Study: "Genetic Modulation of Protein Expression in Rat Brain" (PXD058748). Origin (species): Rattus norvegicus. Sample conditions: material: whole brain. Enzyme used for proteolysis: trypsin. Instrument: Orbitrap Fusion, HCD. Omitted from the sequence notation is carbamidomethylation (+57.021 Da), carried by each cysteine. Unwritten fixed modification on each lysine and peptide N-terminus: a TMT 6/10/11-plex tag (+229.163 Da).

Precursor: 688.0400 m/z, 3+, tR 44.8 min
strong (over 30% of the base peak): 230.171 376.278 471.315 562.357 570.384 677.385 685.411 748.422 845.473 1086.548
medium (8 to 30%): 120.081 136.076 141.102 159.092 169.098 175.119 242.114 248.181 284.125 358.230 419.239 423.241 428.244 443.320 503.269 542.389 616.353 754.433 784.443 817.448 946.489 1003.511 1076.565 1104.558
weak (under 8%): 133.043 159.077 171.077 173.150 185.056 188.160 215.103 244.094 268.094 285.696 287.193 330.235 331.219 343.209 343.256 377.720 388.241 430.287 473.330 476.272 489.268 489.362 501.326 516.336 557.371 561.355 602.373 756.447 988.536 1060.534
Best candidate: GALVDCTGTLPADWK (0.99)
Elemental formula: C86[13C]8H150N20[15N]2O27S; Calculated monoisotopic mass: 2061.0971 Da; Precursor error: +0.5 ppm; Cleavages seen: 13 of 14; From protein: Multiple epidermal growth factor-like domains protein 10 (Megf10, F1MAP4); Organism: Rattus norvegicus; Neutral mass: 2061.098 Da; Residues the ladder does not order: C6-T7
Assignments: {"imm C(cam)": 133.043, "internal PA-28": 141.102, "internal TG": 159.077, "imm W": 159.092, "internal PA": 169.098, "internal VD": 215.103, "tag ion": 230.171, "internal PAD": 284.125, "b1": 287.193, "a2": 330.235, "b2": 358.230, "y1": 376.278, "y5^2+": 423.241, "a3": 443.320, "b3": 471.315, "a4": 542.389, "y2": 562.357, "b4": 570.384, "y3": 677.385, "b5": 685.411, "y4": 748.422, "y5": 845.473, "b7": 946.489, "b8": 1003.511, "a9": 1076.565, "b9-18": 1086.548, "b9": 1104.558}